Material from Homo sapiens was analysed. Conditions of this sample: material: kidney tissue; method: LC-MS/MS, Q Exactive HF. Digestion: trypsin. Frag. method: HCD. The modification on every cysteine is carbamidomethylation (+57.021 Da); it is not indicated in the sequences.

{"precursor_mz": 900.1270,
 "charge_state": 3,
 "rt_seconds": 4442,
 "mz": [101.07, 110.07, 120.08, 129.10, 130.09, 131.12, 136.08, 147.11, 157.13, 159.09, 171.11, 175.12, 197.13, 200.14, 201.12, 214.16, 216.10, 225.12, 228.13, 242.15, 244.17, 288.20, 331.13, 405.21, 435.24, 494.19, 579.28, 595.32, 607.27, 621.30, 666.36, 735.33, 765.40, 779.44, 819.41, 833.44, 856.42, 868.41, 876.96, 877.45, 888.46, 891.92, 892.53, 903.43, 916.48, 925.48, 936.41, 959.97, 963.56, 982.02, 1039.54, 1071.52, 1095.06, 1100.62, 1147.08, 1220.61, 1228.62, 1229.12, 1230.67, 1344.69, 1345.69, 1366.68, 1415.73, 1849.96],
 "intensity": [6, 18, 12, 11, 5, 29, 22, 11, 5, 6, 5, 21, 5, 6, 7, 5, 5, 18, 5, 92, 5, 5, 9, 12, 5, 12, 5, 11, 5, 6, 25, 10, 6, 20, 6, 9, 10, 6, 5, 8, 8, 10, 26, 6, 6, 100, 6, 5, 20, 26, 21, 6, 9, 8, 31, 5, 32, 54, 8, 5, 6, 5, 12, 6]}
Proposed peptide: LQYSQDIPSHLADEHALIASYVAR isolated at M+1, probability 90%
Modified residues: none | Formula: C120H185N33O38 | Cleavages seen: 16 of 23 | Protein: Dystrobrevin beta (DTNB, O60941) | Residues the ladder does not order: L1-Q2, S4-Q5, H10-L11, D13-E14, S20-A23
Identified fragments:
175.12	y1+
595.32	y5+
666.36	y6+
779.44	y7+
892.53	y8+
963.56	y9+
1100.62	y10+
1344.69	y12+
1415.73	y13+
833.44	y15++
876.96	y16++
1849.96	y17+
925.48	y17++
982.02	y18++
1039.54	y19++
1147.08	y21++
1228.62	y22++
819.41	y22+++
242.15	b2+
405.21	b3+
735.33	b6+
903.43	b16++
959.97	b17++
916.48	y17-H2O++
1095.06	y20-NH3++
225.12	b2-NH3+
214.16	a2+
171.11	int. VA
216.10	int. SQ
331.13	int. SQD
435.24	int. IPSH
494.19	int. YSQD
621.30	int. PSHLAD
101.07	imm. Q
110.07	imm. H
136.08	imm. Y
877.45	y16++ isotope
1229.12	y22++ isotope
1345.69	y12+ isotope